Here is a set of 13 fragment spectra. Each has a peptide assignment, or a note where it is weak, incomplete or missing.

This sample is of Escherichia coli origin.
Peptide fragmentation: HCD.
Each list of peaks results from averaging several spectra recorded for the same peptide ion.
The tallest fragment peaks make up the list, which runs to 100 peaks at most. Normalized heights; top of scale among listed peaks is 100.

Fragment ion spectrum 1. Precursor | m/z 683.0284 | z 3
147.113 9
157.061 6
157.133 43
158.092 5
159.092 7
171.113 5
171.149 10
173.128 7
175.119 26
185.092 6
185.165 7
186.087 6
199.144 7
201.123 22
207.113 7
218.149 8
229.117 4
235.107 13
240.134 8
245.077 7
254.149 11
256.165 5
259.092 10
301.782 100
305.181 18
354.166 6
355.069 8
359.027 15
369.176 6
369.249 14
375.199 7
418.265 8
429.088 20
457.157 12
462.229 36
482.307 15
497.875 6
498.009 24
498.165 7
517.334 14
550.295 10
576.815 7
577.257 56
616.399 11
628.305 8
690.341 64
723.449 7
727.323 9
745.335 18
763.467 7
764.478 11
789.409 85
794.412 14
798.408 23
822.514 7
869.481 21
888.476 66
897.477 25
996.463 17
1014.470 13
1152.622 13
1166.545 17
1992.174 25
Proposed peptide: AILALSDNDADNAFVVLSAK 0.90
Backbone bonds with an ion: 8 of 19
Species: Escherichia coli
Order not shown by the fragments: A1-A4, L5-A13
Labelled peaks:
147.113	y1
157.133	a2
201.123	y2-NH3
218.149	y2
305.181	y3
369.249	b4
418.265	y4
517.334	y5
616.399	y6
763.467	y7

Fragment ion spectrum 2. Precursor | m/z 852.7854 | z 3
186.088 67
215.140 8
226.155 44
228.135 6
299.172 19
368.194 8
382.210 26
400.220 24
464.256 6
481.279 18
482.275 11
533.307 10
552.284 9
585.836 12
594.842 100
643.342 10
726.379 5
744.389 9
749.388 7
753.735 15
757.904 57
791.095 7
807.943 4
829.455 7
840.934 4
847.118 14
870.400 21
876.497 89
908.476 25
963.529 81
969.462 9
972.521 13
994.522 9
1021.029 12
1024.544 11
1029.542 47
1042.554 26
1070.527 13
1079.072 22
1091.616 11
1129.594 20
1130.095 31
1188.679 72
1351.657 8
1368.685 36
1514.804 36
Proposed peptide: ANITVNKN[Deamidated]SVPNDPKSPFVTSGIR 0.98
Backbone bonds with an ion: 12 of 23
Species: Escherichia coli
Order not shown by the fragments: A1-N2, N8-V10, P11-D13, P17-V19, T20-R24
Labelled peaks:
186.088	b2
215.140	internal-IT
226.155	internal-PK
228.135	internal-NI
299.172	b3
382.210	b4-H2O
400.220	b4
481.279	b5-H2O
482.275	b5-H2O+i
533.307	y5
552.284	internal-PNDPK
585.836	y11-H2O(2+)
594.842	y11(2+)
749.388	y14-NH3(2+)
757.904	y14(2+)
791.095	y22(3+)
840.934	b16(2+)
847.118	prec-NH3(3+)
876.497	y8
908.476	y17(2+)
963.529	y9
972.521	y18(2+)
1021.029	y19-NH3(2+)
1024.544	b10-H2O
1029.542	y19(2+)
1042.554	b10
1079.072	y20(2+)
1091.616	y10
1129.594	y21(2+)
1130.095	y21(2+)+i
1188.679	y11
1351.657	b13-NH3
1368.685	b13
1514.804	y14

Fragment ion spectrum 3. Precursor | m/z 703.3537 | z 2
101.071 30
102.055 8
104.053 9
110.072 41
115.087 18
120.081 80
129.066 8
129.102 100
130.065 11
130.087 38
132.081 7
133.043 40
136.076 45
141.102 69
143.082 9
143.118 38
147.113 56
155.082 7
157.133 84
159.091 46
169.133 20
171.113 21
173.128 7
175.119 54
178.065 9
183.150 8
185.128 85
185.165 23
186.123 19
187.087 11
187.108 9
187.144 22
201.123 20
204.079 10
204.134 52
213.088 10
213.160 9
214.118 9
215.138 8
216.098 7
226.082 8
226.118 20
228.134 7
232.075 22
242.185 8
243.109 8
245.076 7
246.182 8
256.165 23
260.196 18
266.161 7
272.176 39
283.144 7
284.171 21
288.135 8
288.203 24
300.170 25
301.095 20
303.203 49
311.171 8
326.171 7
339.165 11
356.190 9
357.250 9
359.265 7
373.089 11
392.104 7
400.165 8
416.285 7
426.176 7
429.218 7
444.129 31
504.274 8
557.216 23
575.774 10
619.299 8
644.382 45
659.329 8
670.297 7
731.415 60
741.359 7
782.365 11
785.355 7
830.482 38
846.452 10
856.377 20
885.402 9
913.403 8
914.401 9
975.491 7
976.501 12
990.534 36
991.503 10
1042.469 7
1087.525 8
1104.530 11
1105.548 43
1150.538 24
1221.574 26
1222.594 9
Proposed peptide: AIAC[Carbamidomethyl]C[Carbamidomethyl]VSPMIVGK 0.99
Backbone bonds with an ion: 9 of 12
Species: Escherichia coli
Order not shown by the fragments: A1-I2, P8-M9
Labelled peaks:
104.053	Imm-M
129.102	y1-H2O
130.087	y1-NH3
133.043	Imm-C(cam)
147.113	y1
157.133	a2
185.128	b2
186.123	y2-H2O
187.108	y2-NH3
204.134	y2
256.165	b3
303.203	y3
392.104	internal-AC[Carbamidomethyl]C[Carbamidomethyl]
416.285	y4
429.218	internal-SPMI
575.774	y10(2+)
644.382	y6
659.329	y12-NH3(2+)
731.415	y7
830.482	y8
1150.538	y10
1221.574	y11
1222.594	y11+i

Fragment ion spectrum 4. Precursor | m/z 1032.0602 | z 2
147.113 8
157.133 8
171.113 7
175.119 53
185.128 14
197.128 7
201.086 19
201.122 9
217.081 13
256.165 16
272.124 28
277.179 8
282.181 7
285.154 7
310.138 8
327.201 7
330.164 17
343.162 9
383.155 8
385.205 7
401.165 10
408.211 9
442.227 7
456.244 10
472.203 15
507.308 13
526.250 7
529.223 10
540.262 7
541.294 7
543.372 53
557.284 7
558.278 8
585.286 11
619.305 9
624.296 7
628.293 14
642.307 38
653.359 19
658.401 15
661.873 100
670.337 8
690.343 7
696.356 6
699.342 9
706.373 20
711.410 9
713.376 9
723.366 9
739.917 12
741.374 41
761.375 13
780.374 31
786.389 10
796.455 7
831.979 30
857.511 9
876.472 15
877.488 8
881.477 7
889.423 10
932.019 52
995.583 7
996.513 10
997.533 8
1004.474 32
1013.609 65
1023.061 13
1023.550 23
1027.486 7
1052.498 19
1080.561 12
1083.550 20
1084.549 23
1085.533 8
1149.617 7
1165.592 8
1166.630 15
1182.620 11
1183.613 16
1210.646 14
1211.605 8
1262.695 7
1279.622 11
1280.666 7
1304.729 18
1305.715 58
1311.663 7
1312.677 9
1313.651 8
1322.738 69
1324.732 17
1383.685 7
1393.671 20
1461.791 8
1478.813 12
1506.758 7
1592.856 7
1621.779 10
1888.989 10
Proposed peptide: AEAEALGVPPDLIEDVLRR 0.99
Backbone bonds with an ion: 11 of 18
Species: Escherichia coli
Order not shown by the fragments: A1-E2, P9-D11, L12-E14, V16-R18
Labelled peaks:
157.133	internal-AL-CO
171.113	internal-LG
175.119	y1
185.128	internal-AL
197.128	internal-VP
201.086	b2
272.124	b3
310.138	internal-PPD
383.155	b4-H2O
385.205	internal-AEAL
401.165	b4
472.203	b5
543.372	y4
557.284	a6
585.286	b6
624.296	b7-H2O
642.307	b7
653.359	y11-NH3(2+)
658.401	y5
661.873	y11(2+)
711.410	y12(2+)
713.376	a8
723.366	b8-H2O
739.917	y13(2+)
741.374	b8
796.455	y14(2+)
831.979	y15(2+)
932.019	y17(2+)
1013.609	y8
1023.061	prec-H2O(2+)
1023.550	prec-NH3(2+)
1304.729	y11-H2O
1305.715	y11-NH3
1322.738	y11
1461.791	y13-NH3
1888.989	b18

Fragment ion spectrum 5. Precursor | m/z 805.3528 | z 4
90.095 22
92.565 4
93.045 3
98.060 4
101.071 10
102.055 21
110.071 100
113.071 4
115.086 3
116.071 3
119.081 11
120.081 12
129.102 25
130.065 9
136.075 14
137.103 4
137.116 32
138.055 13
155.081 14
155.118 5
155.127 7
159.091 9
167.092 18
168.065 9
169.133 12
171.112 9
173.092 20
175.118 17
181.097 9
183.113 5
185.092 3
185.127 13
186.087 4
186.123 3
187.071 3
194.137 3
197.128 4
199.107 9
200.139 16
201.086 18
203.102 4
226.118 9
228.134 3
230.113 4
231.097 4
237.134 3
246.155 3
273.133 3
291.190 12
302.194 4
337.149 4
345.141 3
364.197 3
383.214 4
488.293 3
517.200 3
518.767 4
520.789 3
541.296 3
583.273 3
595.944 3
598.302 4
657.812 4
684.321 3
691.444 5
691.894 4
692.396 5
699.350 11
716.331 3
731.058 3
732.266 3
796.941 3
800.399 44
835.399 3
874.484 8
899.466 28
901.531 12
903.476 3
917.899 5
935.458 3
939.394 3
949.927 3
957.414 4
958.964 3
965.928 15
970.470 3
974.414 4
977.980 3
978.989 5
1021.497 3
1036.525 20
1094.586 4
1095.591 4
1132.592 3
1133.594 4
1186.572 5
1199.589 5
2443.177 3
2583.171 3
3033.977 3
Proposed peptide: AEENKWTDNAEPTEDSSDYHVTTSQHAR 0.90
Backbone bonds with an ion: 13 of 27
Species: Escherichia coli
Order not shown by the fragments: A1-E2, E3-D8, N9-E11, P12-S17, S24-Q25
Labelled peaks:
101.071	Imm-Q
102.055	Imm-E
110.071	Imm-H
136.075	Imm-Y
159.091	Imm-W
173.092	a2
175.118	y1
201.086	b2
246.155	y2
383.214	y3
517.200	internal-WTDN
518.767	y9(2+)
598.302	y5
657.812	y11(2+)
699.350	y6
800.399	y7
899.466	y8
965.928	y17(2+)
974.414	b8
1036.525	y9
1199.589	y10

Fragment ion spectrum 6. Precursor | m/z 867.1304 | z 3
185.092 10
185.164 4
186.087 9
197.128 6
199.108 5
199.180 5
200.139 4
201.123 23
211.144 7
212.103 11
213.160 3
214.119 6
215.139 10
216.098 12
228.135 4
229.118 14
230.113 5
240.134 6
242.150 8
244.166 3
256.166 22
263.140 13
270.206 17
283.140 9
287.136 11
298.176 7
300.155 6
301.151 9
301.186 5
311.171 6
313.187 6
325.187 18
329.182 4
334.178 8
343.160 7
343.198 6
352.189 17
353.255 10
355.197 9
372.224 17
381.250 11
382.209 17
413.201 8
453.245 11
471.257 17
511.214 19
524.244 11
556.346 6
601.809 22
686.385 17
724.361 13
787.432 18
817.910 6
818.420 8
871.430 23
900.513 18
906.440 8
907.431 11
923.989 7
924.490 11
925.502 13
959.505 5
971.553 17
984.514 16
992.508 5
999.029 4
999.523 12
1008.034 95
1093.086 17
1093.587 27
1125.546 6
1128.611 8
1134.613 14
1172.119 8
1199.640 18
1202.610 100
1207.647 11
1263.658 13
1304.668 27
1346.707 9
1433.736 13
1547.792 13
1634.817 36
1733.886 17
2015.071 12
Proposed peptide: AIASAGLPALVSN[Deamidated]SFSKIFSLYGER 0.99
Backbone bonds with an ion: 12 of 24
Species: Escherichia coli
Order not shown by the fragments: A1-A3, L7-A9, L10-N13, S16-K17, S20-L21, Y22-R25
Labelled peaks:
212.103	internal-ASA-H2O
216.098	internal-SAG
230.113	internal-ASA
242.150	internal-AGL
256.166	b3
287.136	y2-NH3
325.187	b4-H2O
329.182	internal-SAGL
334.178	internal-LYG
343.198	b4
381.250	internal-PALV
453.245	b6-H2O
471.257	b6
524.244	y4
724.361	y6
871.430	y7
924.490	y16(2+)
984.514	y8
999.523	y18-H2O(2+)
1093.587	y20(2+)
1199.640	y10
1346.707	y11
1433.736	y12

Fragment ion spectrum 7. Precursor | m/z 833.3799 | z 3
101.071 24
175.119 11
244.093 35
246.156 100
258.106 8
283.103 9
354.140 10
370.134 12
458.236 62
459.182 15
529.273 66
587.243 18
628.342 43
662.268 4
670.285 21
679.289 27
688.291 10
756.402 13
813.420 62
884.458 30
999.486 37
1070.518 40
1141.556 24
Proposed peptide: AADSGAQSNNGQANAAADAGQVAPDAR 0.99
Backbone bonds with an ion: 13 of 26
Order not shown by the fragments: A1-D3, S4-S8, N9-A15, P24-D25
Labelled peaks:
101.071	Imm-Q
175.119	y1
244.093	internal-DAG
246.156	y2
258.106	b3
458.236	y4
529.273	y5
628.342	y6
670.285	b8-H2O
688.291	b8
756.402	y7
813.420	y8
884.458	y9
999.486	y10
1070.518	y11
1141.556	y12

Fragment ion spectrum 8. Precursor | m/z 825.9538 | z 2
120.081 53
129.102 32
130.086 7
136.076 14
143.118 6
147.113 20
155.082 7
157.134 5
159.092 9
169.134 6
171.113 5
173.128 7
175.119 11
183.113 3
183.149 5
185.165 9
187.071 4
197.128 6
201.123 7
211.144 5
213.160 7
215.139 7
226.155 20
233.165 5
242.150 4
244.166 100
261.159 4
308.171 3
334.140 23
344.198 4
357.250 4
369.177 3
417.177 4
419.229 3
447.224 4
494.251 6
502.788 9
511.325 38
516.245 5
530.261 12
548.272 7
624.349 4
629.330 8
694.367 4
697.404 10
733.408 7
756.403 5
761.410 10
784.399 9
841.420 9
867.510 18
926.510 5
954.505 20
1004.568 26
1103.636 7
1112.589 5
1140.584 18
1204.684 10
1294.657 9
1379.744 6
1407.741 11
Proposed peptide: ADFLTVHGLWPGLPK 0.99
Backbone bonds with an ion: 12 of 14
Species: Escherichia coli
Order not shown by the fragments: A1-D2, P11-G12
Labelled peaks:
120.081	Imm-F
129.102	y1-H2O
130.086	y1-NH3
143.118	internal-GL-CO
147.113	y1
155.082	internal-PG
159.092	Imm-W
171.113	internal-GL
173.128	internal-TV-CO
183.113	internal-TV-H2O
183.149	internal-LP-CO
187.071	b2
197.128	internal-LT-H2O
201.123	internal-TV
211.144	internal-LP
215.139	internal-LT
226.155	y2-H2O
233.165	internal-FL-CO
244.166	y2
261.159	internal-FL
308.171	internal-HGL
334.140	b3
357.250	y3
419.229	a4
447.224	b4
494.251	internal-HGLW
502.788	y9(2+)
511.325	y5
530.261	b5-H2O
548.272	b5
629.330	b6-H2O
697.404	y6
756.403	a7
784.399	b7
841.420	b8
867.510	y8
926.510	a9
954.505	b9
1004.568	y9
1103.636	y10
1112.589	a10
1140.584	b10
1204.684	y11
1294.657	b12
1379.744	a13
1407.741	b13

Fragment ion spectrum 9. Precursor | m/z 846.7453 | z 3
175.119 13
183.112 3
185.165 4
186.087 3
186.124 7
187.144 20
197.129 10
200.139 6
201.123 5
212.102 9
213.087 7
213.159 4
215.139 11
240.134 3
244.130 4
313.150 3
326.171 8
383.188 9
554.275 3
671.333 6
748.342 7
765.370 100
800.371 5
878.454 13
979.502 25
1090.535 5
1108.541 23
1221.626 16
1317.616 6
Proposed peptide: AKEDN[Deamidated]IEMQGTVLETLPNTMFR 0.65; else AKEDNIEMQ[Deamidated]GTVLETLPNTMFR 0.20
Too few site-determining ions to place the modification firmly.
Species: Escherichia coli
Labelled peaks, taking the likeliest candidate:
175.119	y1
183.112	b2-NH3
185.165	internal-VL-CO
186.087	internal-QG
187.144	internal-TL-CO
197.129	internal-TL-H2O
200.139	b2
201.123	internal-TV
212.102	internal-PN
213.159	internal-VL
215.139	internal-TL
313.150	internal-PNT
383.188	y6(2+)
554.275	y4
748.342	y6-NH3
765.370	y6
878.454	y7
979.502	y8
1090.535	y9-H2O
1108.541	y9
1221.626	y10

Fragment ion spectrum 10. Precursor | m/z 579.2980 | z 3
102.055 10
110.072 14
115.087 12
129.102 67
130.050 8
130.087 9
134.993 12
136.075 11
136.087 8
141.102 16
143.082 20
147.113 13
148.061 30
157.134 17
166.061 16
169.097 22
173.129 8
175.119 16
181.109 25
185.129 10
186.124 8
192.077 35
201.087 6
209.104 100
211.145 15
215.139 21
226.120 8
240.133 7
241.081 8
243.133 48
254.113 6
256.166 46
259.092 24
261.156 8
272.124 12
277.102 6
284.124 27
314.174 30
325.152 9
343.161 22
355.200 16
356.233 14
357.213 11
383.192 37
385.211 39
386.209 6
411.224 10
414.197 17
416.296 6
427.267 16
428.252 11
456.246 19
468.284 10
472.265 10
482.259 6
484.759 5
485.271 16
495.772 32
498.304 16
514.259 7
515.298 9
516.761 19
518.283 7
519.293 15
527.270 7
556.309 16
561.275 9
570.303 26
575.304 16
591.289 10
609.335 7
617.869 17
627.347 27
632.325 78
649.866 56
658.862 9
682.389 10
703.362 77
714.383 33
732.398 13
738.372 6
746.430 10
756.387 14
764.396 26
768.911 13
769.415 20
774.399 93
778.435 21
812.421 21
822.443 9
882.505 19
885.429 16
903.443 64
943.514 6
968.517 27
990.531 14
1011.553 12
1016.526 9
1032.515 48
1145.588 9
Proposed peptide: AHPADVLPQEM[Oxidation]DKLR 0.90
Backbone bonds with an ion: 5 of 14
Species: Escherichia coli
Order not shown by the fragments: A1-H2, P3-V6, P8-D12, K13-L14
Labelled peaks:
102.055	Imm-E
110.072	Imm-H
175.119	y1
181.109	a2
209.104	b2
416.296	y3
484.759	y8-CH4SO(2+)
516.761	y8(2+)
591.289	b6
732.398	y13-CH4SO(2+)
764.396	y13(2+)
968.517	y8-CH4SO
1032.515	y8
1145.588	y9

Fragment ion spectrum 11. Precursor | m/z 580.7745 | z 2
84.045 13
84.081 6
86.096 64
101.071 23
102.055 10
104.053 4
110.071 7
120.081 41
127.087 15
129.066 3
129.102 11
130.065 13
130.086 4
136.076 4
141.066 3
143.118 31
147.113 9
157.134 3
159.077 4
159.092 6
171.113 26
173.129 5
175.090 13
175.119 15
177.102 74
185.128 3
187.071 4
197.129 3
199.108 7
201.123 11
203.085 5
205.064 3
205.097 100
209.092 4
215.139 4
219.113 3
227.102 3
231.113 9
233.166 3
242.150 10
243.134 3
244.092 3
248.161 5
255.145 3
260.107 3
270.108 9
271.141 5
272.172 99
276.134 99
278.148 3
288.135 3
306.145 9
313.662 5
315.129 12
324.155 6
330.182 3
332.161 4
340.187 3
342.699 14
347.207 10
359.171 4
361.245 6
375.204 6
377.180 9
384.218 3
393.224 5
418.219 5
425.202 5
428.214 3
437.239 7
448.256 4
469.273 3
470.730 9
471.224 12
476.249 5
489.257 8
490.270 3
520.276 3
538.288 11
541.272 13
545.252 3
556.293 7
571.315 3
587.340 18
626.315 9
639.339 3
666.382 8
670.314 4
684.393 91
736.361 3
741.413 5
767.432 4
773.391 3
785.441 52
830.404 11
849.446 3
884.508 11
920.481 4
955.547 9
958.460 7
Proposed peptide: AMQGFHAGWR 0.90
Backbone bonds with an ion: 8 of 9
Species: Escherichia coli
Order not shown by the fragments: G8-W9
Labelled peaks:
84.045	Imm-Q-NH3
101.071	Imm-Q
104.053	Imm-M
110.071	Imm-H
120.081	Imm-F
159.092	Imm-W
175.090	a2
175.119	y1
203.085	b2
313.662	y5(2+)
418.219	y3
471.224	y8-NH3(2+)
489.257	y4
545.252	y9(2+)
626.315	y5
773.391	y6
830.404	y7
958.460	y8

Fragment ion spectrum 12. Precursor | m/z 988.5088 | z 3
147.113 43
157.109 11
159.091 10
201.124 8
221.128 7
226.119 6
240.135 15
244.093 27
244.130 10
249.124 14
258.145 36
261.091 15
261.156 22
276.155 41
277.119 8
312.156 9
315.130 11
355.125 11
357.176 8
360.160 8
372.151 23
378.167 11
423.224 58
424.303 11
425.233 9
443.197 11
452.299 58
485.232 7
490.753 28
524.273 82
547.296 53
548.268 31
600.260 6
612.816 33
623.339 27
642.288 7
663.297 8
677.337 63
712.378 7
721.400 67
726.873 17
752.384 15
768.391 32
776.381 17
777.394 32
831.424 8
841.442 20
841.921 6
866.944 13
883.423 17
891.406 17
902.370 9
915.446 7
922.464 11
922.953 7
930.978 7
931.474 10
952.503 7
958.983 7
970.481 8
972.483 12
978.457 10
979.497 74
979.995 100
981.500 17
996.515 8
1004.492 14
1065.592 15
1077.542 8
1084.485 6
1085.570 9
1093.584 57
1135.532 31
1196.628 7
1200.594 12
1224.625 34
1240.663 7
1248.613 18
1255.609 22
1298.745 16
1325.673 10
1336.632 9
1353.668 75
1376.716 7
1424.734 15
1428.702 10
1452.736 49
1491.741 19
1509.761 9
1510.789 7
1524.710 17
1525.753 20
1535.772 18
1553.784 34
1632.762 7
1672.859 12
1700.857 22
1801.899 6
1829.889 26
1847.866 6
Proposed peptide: AGIDEARFKRPVVPGDQMIMEVTFEK 0.90
Backbone bonds with an ion: 11 of 25
Species: Escherichia coli
Order not shown by the fragments: A1-D4, E5-V13, P14-D16, Q17-M18
Labelled peaks:
147.113	y1
258.145	y2-H2O
276.155	y2
357.176	b4
360.160	internal-MEV
378.167	internal-TFE
423.224	y3
452.299	internal-RPVV
524.273	y4
623.339	y5
642.288	internal-PGDQMI
752.384	y6
883.423	y7
979.995	y17-NH3(2+)
996.515	y8
1255.609	y10
1524.710	y13
1801.899	y16-H2O

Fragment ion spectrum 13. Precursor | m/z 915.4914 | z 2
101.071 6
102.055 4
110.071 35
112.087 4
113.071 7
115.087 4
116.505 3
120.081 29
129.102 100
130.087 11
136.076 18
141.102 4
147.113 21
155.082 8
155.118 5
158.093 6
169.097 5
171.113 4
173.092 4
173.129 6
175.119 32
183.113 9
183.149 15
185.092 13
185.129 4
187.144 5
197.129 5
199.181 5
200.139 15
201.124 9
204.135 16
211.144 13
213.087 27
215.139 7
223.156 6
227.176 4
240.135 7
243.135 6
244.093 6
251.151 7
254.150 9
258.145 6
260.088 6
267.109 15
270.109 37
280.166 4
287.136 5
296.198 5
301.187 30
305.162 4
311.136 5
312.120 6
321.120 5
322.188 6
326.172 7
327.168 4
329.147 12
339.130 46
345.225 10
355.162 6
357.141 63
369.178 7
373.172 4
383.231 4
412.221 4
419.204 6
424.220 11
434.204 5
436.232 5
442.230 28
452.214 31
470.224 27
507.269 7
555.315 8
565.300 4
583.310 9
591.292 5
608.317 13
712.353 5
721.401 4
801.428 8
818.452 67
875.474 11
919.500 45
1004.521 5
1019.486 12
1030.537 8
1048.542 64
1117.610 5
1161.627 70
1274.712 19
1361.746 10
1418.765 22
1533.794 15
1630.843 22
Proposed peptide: AKPDGSIIETPITANFR 0.99
Backbone bonds with an ion: 15 of 16
Species: Escherichia coli
Order not shown by the fragments: A1-K2
Labelled peaks:
102.055	Imm-E
112.087	Imm-R-NH3
120.081	Imm-F
158.093	y1-NH3
175.119	y1
183.113	b2-NH3
200.139	b2
240.135	internal-GSI-H2O
258.145	internal-GSI
260.088	internal-DGS
270.109	internal-PDG
280.166	b3-NH3
287.136	internal-TAN
305.162	y2-NH3
322.188	y2
357.141	internal-PDGS
373.172	internal-DGSI
383.231	internal-PITA
412.221	b4
419.204	y3-NH3
434.204	internal-TANF
436.232	y3
452.214	b5-NH3
470.224	internal-PDGSI
507.269	y4
583.310	internal-PDGSII
591.292	y5-NH3
608.317	y5
721.401	y6
801.428	y7-NH3
818.452	y7
919.500	y8
1030.537	y9-H2O
1048.542	y9
1161.627	y10
1274.712	y11
1361.746	y12
1418.765	y13
1533.794	y14
1630.843	y15